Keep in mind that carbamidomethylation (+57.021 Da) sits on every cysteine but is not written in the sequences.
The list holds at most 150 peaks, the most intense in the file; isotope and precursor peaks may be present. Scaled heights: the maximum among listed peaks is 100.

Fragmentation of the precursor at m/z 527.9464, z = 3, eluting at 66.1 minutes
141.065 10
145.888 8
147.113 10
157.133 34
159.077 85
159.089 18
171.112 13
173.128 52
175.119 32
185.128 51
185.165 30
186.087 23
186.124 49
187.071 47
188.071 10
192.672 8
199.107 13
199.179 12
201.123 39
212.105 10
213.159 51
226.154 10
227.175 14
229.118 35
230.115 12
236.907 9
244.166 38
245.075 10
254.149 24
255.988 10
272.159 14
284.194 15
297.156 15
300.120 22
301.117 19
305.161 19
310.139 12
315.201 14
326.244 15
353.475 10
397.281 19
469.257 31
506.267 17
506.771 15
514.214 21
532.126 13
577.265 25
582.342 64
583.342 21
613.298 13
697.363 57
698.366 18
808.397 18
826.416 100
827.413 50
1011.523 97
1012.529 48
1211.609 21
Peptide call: DALASLGKEDLFFR
Estimated confidence: 99%
Formula: C72H112N18O22; Error: -1.6 ppm; Bond coverage: 7 of 13; Taxon: Madurella mycetomatis; Neutral mass: 1580.817 Da
Peak annotations: 175.12 is y1, 469.26 is y3, 582.34 is y4, 697.36 is y5, 826.42 is y6, 1011.52 is y8, 506.27 is y8^2, 187.07 is b2, 305.16 is y2-NH3, 808.40 is y6-H2O, 159.08 is a2, 272.16 is a3, 157.13 is internal AL-CO, 171.11 is internal LG, 173.13 is internal SL-CO, 185.13 is internal AL, 186.12 is internal GK, 201.12 is internal SL, 229.12 is internal DL, 245.08 is internal ED, 506.77 is y8^2+i, 583.34 is y4+i, 698.37 is y5+i, 827.41 is y6+i, 1012.53 is y8+i

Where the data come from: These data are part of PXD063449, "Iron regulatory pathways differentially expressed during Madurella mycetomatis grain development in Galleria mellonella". The material is from Madurella mycetomatis. Enzyme used for proteolysis: trypsin. Acquisition: HCD on Q Exactive.